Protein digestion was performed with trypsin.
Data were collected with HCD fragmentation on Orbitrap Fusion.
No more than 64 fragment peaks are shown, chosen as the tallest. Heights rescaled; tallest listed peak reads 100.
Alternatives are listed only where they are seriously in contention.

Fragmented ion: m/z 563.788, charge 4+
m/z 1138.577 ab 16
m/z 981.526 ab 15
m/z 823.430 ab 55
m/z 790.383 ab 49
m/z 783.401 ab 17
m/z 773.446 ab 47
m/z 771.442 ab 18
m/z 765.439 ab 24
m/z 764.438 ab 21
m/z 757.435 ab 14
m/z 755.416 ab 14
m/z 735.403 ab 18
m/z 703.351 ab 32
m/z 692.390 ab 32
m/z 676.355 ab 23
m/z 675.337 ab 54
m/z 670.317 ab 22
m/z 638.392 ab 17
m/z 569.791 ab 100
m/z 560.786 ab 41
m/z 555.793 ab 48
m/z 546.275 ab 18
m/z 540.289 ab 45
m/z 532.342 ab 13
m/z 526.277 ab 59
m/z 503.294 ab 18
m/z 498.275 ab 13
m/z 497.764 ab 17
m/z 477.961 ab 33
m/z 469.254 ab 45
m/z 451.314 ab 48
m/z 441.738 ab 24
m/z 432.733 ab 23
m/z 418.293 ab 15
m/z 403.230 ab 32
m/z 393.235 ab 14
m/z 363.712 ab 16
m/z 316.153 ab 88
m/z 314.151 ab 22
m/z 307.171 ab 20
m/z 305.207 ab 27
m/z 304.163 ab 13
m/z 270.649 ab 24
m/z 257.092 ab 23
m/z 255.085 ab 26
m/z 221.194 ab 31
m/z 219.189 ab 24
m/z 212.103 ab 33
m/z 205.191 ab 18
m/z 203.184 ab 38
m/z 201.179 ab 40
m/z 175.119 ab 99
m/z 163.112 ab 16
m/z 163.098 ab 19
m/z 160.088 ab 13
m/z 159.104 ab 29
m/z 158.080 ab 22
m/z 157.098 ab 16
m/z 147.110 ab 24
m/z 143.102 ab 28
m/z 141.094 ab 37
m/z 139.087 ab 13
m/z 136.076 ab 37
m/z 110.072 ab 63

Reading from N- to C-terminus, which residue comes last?
Arginine, symbol R.

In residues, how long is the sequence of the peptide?
17 amino acid residues.

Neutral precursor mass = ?
From (m/z − 1.00728) × 4 we get 2251.123 Da.

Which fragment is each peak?
110.072 imm H
136.076 imm Y
175.119 y1
270.649 y4^2
304.163 y2
403.230 y3
469.254 b5^2
497.764 b6^2
526.277 b7^2
540.289 y4
560.786 b8-H2O^2
569.791 b8^2
675.337 b10^2
703.351 y5
790.383 y6
1138.577 b8

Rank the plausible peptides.
[iTRAQ8plex]-RPTYDGGSPNLSYHVER
Estimated probability: 0.99

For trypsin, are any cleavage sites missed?
Zero missed sites.